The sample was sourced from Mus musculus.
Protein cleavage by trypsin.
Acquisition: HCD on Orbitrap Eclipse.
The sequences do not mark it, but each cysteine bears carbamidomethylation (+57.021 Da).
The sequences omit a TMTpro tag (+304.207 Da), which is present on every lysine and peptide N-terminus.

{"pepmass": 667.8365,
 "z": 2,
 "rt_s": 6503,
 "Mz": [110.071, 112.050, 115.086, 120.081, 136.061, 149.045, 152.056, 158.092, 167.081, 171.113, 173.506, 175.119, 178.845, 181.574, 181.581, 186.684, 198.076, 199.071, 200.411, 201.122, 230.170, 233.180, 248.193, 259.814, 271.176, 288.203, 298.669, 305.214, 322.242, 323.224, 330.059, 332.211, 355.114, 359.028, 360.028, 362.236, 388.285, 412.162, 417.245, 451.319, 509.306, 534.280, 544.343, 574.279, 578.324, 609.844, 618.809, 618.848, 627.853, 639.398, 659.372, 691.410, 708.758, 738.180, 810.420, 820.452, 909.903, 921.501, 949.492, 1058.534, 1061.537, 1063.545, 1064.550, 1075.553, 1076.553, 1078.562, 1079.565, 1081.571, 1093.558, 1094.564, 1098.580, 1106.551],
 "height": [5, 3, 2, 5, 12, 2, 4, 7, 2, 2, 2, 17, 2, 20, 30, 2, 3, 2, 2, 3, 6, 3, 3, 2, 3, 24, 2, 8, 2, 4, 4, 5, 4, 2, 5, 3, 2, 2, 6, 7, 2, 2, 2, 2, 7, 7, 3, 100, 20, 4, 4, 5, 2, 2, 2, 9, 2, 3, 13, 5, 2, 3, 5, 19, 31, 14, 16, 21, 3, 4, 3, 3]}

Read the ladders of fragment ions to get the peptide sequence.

The precursor has m/z 667.8365 and charge 2+, which gives a neutral mass of 1333.658 Da.

y ions read from the C-terminal end; the starting point is water plus a proton (19.018):
y1 175.119: +156.101 = R
y2 288.203: +113.084 = L/I
y3 417.245: +129.042 = E
y5 659.372: +242.127 = a gap that fits E + L/I (order open)
End of the y ladder to MH+: 675.29 = an unresolved gap

Here is the b series, read from the N-terminus and starting from a proton (1.007):
b1 362.236: +361.229 = G with the terminal +304.21
b2 509.306: +147.070 = F

Joining the ladders at b 509.306 and y 659.372: 167.00 = S(+79.97)

Together the steps give GFS(+79.97)[gap 242.127]ELR, with each open stretch written as its mass. Any L could be I.

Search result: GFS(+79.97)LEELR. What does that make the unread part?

Gap 242.127 -> LE (242.127)
Calculated mass 1333.660 Da; observed 1333.658 Da.

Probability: 99%
Peak identities:
imm. F 120.081
y1-NH3 158.092
y1 175.119
y2-NH3 271.176
y2 288.203
intact tag 305.214
b1 362.236
y3 417.245
b2 509.306
b3-H3PO4 578.324
p-H3PO4^2 618.848
y5 659.372
b4-H3PO4 691.410
b5-H3PO4 820.452
b6-H3PO4 949.492